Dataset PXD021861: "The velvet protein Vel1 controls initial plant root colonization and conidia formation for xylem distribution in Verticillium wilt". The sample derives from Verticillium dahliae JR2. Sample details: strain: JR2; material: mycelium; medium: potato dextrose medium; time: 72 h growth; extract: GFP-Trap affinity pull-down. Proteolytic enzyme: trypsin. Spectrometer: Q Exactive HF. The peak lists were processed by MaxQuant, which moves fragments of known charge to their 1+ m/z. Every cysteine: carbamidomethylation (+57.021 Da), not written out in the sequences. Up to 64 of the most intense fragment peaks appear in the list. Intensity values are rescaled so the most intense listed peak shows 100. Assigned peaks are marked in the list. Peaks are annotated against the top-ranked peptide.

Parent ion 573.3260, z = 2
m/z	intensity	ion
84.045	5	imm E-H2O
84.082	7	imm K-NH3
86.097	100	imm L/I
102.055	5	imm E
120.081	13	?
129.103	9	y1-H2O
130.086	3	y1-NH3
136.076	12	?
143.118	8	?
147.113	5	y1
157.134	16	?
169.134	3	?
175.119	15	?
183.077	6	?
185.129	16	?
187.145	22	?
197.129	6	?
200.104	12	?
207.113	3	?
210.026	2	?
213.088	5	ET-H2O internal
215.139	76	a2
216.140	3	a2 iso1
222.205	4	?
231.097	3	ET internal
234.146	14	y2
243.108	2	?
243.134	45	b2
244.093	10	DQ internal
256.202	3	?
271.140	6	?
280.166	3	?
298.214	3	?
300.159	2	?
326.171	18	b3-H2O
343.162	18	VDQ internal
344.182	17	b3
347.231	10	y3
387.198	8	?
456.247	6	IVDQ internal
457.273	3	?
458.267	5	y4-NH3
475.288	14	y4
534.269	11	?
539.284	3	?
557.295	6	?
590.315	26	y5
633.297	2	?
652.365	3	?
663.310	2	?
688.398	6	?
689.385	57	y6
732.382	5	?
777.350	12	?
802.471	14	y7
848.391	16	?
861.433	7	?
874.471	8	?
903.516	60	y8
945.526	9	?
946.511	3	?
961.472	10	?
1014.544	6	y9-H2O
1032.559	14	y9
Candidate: IETIVDQISK
Conf.: secure
Modifications: none | Elemental formula: C50H88N12O18 | Theoretical neutral mass: 1144.6340 Da | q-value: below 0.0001 | Measured neutral mass: 1144.637 Da | Order taken from the database: none